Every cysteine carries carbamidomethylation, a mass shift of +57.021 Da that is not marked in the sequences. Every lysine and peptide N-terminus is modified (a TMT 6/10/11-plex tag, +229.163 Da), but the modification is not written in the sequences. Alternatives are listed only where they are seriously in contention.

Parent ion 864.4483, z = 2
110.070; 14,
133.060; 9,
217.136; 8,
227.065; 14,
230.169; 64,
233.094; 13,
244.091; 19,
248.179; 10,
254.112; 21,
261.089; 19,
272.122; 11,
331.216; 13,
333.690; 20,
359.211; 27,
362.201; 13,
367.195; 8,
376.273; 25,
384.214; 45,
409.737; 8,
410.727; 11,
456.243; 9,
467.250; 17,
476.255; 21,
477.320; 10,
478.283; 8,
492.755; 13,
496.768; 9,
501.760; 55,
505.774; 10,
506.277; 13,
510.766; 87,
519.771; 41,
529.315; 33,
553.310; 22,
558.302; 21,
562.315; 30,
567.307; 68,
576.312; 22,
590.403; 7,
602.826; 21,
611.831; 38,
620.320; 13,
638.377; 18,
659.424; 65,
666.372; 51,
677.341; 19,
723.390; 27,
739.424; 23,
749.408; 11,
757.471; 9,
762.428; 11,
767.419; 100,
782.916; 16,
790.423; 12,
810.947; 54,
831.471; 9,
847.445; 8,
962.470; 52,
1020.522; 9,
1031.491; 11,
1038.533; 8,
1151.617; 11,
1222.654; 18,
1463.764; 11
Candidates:
1. IGEHTPSSLAIMEN [90%]
PTMs: only the fixed ones
Formula: C71[13C]4H123N18[15N]O25S
Mass error: +3.3 ppm
Matched intensity: 52%
Bonds covered: 8 of 13
Termini: one end was not made by the enzyme
What each peak is: 110.070 imm(H), 133.060 y1, 230.169 cleaved tag, 233.094 int. ME-28, 244.091 y2-18, 254.112 int. PSS-18, 261.089 int. ME, 272.122 int. PSS, 456.243 int. PSSLA, 467.250 b7-18^2, 476.255 b7^2, 510.766 b8-18^2, 519.771 b8^2, 529.315 b3, 567.307 b9-18^2, 576.312 b9^2, 602.826 b10-18^2, 611.831 b10^2, 638.377 a4, 666.372 b4, 739.424 a5, 749.408 b5-18, 767.419 b5, 1020.522 b8-18, 1038.533 b8, 1151.617 b9, 1222.654 b10

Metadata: Proteins were proteolysed with trypsin. Precursor fragmentation: HCD.